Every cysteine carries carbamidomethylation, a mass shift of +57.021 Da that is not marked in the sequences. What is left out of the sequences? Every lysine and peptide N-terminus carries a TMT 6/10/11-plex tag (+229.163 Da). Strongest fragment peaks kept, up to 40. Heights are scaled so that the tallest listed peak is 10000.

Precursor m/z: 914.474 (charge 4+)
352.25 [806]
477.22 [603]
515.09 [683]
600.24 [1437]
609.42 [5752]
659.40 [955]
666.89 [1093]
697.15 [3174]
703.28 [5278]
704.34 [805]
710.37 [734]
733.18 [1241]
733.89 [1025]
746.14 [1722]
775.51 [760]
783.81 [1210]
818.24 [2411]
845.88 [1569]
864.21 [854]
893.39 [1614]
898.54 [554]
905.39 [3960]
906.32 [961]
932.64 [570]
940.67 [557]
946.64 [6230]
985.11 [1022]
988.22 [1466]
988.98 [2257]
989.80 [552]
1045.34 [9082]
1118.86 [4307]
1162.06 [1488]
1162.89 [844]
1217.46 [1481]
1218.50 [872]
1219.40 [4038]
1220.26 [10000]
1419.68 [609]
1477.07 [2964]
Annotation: [(477.22, "y2 +TK"), (703.28, "y4 +PE"), (352.25, "y4(2+)"), (818.24, "y5 +D"), (905.39, "y6 +S"), (1217.46, "y9 +PSQ"), (609.42, "y9(2+)"), (666.89, "y10(2+) +D"), (1419.68, "y11 +S"), (783.81, "y12(2+) +F"), (733.18, "b11(2+)"), (988.98, "b16(2+)"), (1045.34, "b17(2+) +I"), (1118.86, "b18(2+) +F"), (1162.06, "b19(2+) +S"), (1219.40, "b20(2+) +D"), (1477.07, "b25(2+)"), (704.34, "y4 isotope"), (906.32, "y6 isotope"), (1218.50, "y9 isotope")]
Candidates, best first:
1. LVNTAPVEHFQPNADLIFSDPSQSDPETK 90%
Modifications: only the fixed ones | Matched intensity: 59% | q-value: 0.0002 | Protein: F-BAR domain only protein 1 (Fcho1, Q8K285) | Stretches of unproven order: L1-Q11, P12-L16, P21-Q23, P26-E27, T28-K29

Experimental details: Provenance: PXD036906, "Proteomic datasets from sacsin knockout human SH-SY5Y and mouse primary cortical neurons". Taxonomy: Mus musculus. Digestion of the proteins employed trypsin. MS2 fragmentation method: CID. The fragment scans are low resolution (about ±0.5 m/z).